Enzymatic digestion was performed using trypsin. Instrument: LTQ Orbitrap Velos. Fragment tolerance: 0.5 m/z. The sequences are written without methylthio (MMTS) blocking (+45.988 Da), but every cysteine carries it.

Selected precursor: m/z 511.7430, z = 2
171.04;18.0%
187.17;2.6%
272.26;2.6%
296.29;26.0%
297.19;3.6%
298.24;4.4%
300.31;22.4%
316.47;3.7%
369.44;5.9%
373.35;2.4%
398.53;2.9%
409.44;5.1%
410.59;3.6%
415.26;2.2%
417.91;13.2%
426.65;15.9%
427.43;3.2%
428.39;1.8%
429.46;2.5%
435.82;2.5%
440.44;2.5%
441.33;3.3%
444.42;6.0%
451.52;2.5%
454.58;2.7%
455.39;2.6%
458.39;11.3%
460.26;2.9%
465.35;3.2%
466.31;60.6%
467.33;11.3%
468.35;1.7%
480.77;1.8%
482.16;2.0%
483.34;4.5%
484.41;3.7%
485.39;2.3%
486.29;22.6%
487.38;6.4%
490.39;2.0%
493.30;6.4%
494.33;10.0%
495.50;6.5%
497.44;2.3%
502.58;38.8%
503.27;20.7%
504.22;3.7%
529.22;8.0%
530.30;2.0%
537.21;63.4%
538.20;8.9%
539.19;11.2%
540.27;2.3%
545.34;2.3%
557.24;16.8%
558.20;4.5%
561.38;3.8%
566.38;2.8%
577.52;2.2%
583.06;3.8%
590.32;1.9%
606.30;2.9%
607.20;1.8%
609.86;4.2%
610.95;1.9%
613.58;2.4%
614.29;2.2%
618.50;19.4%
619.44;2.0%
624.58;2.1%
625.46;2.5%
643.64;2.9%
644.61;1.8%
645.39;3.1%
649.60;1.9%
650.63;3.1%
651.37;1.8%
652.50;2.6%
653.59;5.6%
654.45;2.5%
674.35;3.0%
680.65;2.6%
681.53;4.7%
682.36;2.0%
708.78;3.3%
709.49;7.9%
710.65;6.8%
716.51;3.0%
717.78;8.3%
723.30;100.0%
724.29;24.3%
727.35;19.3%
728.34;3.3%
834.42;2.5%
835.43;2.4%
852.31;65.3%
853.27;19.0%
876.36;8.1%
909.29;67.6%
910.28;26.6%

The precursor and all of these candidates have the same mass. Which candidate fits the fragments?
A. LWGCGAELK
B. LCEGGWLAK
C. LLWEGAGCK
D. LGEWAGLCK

Option D: LGEWAGLCK. Matching b and y ions: 6 for A, 4 for B, 8 for C and 16 for D.

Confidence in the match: 0.99
Interpreted peaks:
171.04 b_2
300.31 b_3
426.65 y_7++
466.31 y_4
467.33 y_4 M+1
486.29 b_4
487.38 b_4 M+1
502.58 precursor-H2O++
537.21 y_5
538.20 y_5 M+1
539.19 b_5-H2O
540.27 b_5-H2O M+1
557.24 b_5
558.20 b_5 M+1
614.29 b_6
723.30 y_6
724.29 y_6 M+1
727.35 b_7
728.34 b_7 M+1
834.42 y_7-H2O
852.31 y_7
853.27 y_7 M+1
876.36 b_8
909.29 y_8
910.28 y_8 M+1